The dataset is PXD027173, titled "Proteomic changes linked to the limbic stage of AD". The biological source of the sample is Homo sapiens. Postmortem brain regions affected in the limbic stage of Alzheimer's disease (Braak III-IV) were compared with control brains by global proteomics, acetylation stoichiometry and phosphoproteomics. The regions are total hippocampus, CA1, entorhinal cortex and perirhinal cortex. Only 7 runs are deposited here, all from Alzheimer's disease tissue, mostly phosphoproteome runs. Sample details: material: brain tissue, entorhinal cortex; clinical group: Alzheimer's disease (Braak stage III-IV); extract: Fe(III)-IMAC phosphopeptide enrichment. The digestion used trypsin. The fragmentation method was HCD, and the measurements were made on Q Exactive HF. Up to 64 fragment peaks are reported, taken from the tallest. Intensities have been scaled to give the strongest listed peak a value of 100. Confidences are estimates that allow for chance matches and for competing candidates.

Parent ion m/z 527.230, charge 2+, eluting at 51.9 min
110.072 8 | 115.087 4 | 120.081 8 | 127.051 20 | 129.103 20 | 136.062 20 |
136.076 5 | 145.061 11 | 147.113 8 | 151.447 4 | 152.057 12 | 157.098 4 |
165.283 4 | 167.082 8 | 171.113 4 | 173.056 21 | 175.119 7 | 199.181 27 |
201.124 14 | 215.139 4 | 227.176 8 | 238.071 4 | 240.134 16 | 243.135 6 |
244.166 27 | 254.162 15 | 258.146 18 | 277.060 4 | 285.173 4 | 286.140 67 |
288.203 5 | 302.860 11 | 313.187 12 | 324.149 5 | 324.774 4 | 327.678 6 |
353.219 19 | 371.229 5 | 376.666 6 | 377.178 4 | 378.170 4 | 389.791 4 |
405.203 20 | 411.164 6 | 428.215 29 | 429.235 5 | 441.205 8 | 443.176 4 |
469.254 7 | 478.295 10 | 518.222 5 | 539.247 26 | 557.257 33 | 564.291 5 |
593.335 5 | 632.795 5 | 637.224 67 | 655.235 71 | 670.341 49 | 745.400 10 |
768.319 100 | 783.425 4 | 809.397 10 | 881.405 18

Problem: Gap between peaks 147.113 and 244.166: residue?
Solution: The peaks are 97.053 apart, matching proline (P) with residue mass 97.053.

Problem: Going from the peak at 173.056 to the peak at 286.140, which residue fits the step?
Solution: Between the peaks lies a gap of 113.084, matching leucine or isoleucine (L/I), for which the residue mass is 113.084.

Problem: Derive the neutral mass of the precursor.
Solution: It comes to 1052.445 Da, via (m/z − 1.00728) × 2.

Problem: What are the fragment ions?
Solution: y1-H2O at 129.103, a2 at 145.061, y1 at 147.113, b2 at 173.056, int(LL-CO) at 199.181, int(LE-CO) at 215.139, int(LL) at 227.176, int(LE) at 243.135, y2 at 244.166, a3 at 258.146, b3 at 286.140, y3-H3PO4 at 313.187, y3 at 411.164, y4-H3PO4 at 428.215, y7^2+ at 441.205, precursor-H2O^2+ at 518.222, y5-H3PO4 at 557.257, y5-H2O at 637.224, y5 at 655.235, y6-H3PO4 at 670.341, y6 at 768.319, y7-H3PO4 at 783.425, y7 at 881.405

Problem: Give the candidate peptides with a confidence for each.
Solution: GDLLEDS[+79.9663]PK (0.99)

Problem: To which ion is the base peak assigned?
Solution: The ion y6 gives the peak at m/z 768.319; it corresponds to the last 6 residues (LEDSPK), charge 1+.